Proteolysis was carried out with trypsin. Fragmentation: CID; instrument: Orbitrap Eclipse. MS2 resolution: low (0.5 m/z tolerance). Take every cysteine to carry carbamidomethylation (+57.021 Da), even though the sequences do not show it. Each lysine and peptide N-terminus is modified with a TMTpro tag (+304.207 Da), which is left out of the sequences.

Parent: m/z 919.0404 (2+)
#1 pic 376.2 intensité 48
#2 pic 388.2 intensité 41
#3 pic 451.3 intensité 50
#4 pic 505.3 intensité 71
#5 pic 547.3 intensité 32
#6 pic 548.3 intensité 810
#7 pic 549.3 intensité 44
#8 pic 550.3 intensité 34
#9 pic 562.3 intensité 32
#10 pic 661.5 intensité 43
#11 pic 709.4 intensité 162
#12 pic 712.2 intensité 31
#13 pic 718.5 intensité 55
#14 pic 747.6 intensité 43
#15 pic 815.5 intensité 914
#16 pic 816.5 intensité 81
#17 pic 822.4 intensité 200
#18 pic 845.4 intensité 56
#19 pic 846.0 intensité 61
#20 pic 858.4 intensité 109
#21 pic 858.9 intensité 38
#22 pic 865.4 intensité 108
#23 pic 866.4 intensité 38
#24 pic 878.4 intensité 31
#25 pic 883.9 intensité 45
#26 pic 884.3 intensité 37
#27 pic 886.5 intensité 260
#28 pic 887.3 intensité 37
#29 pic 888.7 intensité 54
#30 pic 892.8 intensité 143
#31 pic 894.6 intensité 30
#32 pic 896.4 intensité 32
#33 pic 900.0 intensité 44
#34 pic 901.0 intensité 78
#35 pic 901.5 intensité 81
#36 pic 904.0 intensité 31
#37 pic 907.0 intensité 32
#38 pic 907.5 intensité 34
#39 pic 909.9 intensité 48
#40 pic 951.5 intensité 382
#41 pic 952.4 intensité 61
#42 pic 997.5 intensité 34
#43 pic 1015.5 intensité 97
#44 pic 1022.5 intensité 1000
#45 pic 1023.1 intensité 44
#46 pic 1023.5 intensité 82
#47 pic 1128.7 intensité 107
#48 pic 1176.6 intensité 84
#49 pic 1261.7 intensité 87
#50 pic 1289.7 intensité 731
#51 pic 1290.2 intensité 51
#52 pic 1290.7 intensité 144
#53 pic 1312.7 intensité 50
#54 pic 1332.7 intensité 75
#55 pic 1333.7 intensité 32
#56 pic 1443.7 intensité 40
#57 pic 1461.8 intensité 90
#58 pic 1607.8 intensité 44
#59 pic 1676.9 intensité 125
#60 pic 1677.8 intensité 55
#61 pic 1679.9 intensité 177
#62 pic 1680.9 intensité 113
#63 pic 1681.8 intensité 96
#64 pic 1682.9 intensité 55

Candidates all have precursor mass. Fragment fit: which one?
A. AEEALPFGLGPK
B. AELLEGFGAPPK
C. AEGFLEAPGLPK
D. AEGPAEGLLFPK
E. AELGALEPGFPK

Candidate C: AEGFLEAPGLPK.

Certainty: 0.99
Marked peaks: 1022.5 is b7 | 815.5 is y5 | 548.3 is y2 | 1289.7 is b10 | 951.5 is b6 | 886.5 is y6 | 822.4 is b5 | 709.4 is b4 | 1128.7 is y8 | 1015.5 is y7 | 1461.8 is y11 | 1261.7 is a10 | 1176.6 is b9 | 816.5 is y5 iso1 | 1332.7 is y10 | 505.3 is b2 | 952.4 is b6 iso1 | 718.5 is y4 | 451.3 is y1 | 376.2 is b1 | 909.9 is precursor-H2O++ | 549.3 is y2 iso1 | 661.5 is y3 | 997.5 is y7-H2O | 562.3 is b3 | 1333.7 is y10 iso1